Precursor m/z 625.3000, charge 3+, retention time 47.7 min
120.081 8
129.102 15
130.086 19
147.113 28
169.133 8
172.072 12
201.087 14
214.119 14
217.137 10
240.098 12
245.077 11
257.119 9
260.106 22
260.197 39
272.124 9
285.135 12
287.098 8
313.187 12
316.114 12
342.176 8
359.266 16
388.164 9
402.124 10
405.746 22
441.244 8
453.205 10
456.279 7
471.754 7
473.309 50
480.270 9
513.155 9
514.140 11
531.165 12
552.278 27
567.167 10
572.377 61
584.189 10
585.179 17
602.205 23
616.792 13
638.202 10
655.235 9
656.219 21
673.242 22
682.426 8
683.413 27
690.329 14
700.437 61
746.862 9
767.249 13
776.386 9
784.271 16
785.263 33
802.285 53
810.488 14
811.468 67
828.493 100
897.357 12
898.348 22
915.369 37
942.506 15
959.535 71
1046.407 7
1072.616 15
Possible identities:
  NGDDEAAELMQQVNVLK	0.90
Modified residues: none
Chemical formula: C77H128N22O30S
Calculated monoisotopic mass: 1872.8887 Da
Precursor mass error: -5.6 ppm
Explained intensity: 83%
Neutral mass: 1872.878 Da
Order not shown by the fragments: N1-G2
Fragment annotation:
  129.102 y1-H2O
  130.086 y1-NH3
  147.113 y1
  172.072 b2
  201.087 int EA
  214.119 int VN
  245.077 int DE
  260.106 int MQ
  260.197 y2
  272.124 int EAA
  287.098 b3
  313.187 int VNV
  316.114 int DEA
  342.176 int QVN
  359.266 y3
  388.164 int MQQ
  402.124 b4
  441.244 int QVNV
  456.279 y4-NH3
  471.754 y8-NH3^2
  473.309 y4
  480.270 y8^2
  513.155 b5-H2O
  514.140 b5-NH3
  531.165 b5
  572.377 y5
  584.189 b6-H2O
  585.179 b6-NH3
  602.205 b6
  655.235 b7-H2O
  656.219 b7-NH3
  673.242 b7
  683.413 y6-NH3
  700.437 y6
  784.271 b8-H2O
  785.263 b8-NH3
  802.285 b8
  811.468 y7-NH3
  828.493 y7
  897.357 b9-H2O
  898.348 b9-NH3
  915.369 b9
  942.506 y8-NH3
  959.535 y8
  1046.407 b10
  1072.616 y9

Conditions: Biological source: Homo sapiens. Acquired with HCD fragmentation.